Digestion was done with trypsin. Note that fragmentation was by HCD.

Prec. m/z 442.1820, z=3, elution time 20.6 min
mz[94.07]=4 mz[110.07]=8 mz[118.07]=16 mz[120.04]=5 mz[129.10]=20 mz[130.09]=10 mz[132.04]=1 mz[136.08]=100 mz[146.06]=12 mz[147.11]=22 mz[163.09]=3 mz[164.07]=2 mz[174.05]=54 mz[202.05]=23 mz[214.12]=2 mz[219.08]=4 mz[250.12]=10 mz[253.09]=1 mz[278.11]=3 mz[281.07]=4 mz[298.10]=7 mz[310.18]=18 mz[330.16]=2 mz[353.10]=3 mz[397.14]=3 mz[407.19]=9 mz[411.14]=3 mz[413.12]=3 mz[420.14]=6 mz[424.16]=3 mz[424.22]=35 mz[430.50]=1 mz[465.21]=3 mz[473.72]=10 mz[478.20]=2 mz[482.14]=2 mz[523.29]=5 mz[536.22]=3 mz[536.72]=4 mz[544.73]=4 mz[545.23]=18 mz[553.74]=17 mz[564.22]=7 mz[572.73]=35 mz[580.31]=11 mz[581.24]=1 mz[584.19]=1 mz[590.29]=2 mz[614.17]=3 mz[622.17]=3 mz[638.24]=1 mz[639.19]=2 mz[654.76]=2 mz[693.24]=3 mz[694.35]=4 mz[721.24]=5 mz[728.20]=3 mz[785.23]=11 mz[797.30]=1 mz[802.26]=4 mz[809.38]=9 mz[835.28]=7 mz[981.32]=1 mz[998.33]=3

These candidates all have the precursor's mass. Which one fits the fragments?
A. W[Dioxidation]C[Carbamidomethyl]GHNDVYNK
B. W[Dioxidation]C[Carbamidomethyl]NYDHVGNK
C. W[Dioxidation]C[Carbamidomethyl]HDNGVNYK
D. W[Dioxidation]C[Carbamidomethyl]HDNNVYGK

W[Dioxidation]C[Carbamidomethyl]HDNGVNYK (C).

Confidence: 0.90
What each peak is: immonium H at 110.07, y1-H2O at 129.10, y1-NH3 at 130.09, immonium Y at 136.08, y1 at 147.11, VN internal at 214.12, NY-CO internal at 250.12, HD internal at 253.09, NY internal at 278.11, C[Carbamidomethyl]H internal at 298.10, y2 at 310.18, y3-NH3 at 407.19, C[Carbamidomethyl]HD internal at 413.12, HDNG internal at 424.16, y3 at 424.22, y8-NH3^2 at 465.21, y8^2 at 473.72, y4 at 523.29, y9-H2O^2 at 544.73, y9-NH3^2 at 545.23, y9^2 at 553.74, y5 at 580.31, y6 at 694.35, b5-NH3 at 728.20, b6-NH3 at 785.23, b6 at 802.26, y7 at 809.38, b8-NH3 at 998.33